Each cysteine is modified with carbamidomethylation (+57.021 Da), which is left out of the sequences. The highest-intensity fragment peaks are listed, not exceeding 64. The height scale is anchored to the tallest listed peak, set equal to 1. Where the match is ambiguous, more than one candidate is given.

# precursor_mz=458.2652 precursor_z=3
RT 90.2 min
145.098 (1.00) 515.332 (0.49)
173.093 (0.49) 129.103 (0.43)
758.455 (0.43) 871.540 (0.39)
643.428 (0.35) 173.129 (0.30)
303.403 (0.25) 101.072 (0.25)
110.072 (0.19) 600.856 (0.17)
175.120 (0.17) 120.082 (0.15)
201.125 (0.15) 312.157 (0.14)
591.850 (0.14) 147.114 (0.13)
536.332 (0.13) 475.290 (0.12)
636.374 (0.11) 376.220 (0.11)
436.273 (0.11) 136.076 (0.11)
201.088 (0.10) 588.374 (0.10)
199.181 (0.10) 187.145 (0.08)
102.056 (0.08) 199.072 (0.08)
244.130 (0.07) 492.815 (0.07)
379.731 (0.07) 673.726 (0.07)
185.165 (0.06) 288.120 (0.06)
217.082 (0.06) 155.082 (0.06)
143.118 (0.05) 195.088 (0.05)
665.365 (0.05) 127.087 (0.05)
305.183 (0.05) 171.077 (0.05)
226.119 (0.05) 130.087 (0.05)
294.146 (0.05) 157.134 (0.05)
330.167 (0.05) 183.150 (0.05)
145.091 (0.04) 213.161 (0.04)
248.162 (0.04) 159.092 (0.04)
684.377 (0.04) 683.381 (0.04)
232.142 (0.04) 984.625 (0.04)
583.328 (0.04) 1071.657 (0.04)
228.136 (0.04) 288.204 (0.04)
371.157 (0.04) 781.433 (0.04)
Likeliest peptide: TAESILDKGGIIR [99%]
Molecular formula: C59H105N17O20
Theoretical neutral mass: 1371.7722 Da
Error: +1.2 ppm
Cleavages seen: 10 of 12
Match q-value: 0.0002
Protein match: Small ribosomal subunit protein bS6m (mRpS6, Q9VZD5)
Residues: 25-37
Taxon: Drosophila melanogaster
Measured neutral mass: 1371.774 Da
Explained peaks:
145.098 (1.00) [a2] 515.332 (0.49) [y5]
173.093 (0.49) [b2] 129.103 (0.43) [unknown]
758.455 (0.43) [y7] 871.540 (0.39) [y8]
643.428 (0.35) [y6] 173.129 (0.30) [int SI-CO]
303.403 (0.25) [unknown] 101.072 (0.25) [unknown]
110.072 (0.19) [unknown] 600.856 (0.17) [y11++]
175.120 (0.17) [y1] 120.082 (0.15) [unknown]
201.125 (0.15) [int SI] 312.157 (0.14) [int ESI-H2O]
591.850 (0.14) [y11-H2O++] 147.114 (0.13) [unknown]
536.332 (0.13) [y10++] 475.290 (0.12) [unknown]
636.374 (0.11) [y12++] 376.220 (0.11) [unknown]
436.273 (0.11) [y8++] 136.076 (0.11) [unknown]
201.088 (0.10) [int AE] 588.374 (0.10) [unknown]
199.181 (0.10) [unknown] 187.145 (0.08) [unknown]
102.056 (0.08) [immonium E] 199.072 (0.08) [int ES-H2O]
244.130 (0.07) [int DK] 492.815 (0.07) [y9++]
379.731 (0.07) [y7++] 673.726 (0.07) [unknown]
185.165 (0.06) [unknown] 288.120 (0.06) [int AES]
217.082 (0.06) [int ES] 155.082 (0.06) [b2-H2O]
143.118 (0.05) [unknown] 195.088 (0.05) [unknown]
665.365 (0.05) [unknown] 127.087 (0.05) [unknown]
305.183 (0.05) [unknown] 171.077 (0.05) [unknown]
226.119 (0.05) [unknown] 130.087 (0.05) [unknown]
294.146 (0.05) [unknown] 157.134 (0.05) [unknown]
330.167 (0.05) [int ESI] 183.150 (0.05) [unknown]
145.091 (0.04) [unknown] 213.161 (0.04) [unknown]
248.162 (0.04) [unknown] 159.092 (0.04) [unknown]
684.377 (0.04) [unknown] 683.381 (0.04) [unknown]
232.142 (0.04) [unknown] 984.625 (0.04) [y9]
583.328 (0.04) [unknown] 1071.657 (0.04) [y10]
228.136 (0.04) [int GGI] 288.204 (0.04) [y2]
371.157 (0.04) [b4-H2O] 781.433 (0.04) [unknown]

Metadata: Biological source: Drosophila melanogaster. Proteolytic enzyme: trypsin. Fragmentation was carried out by HCD.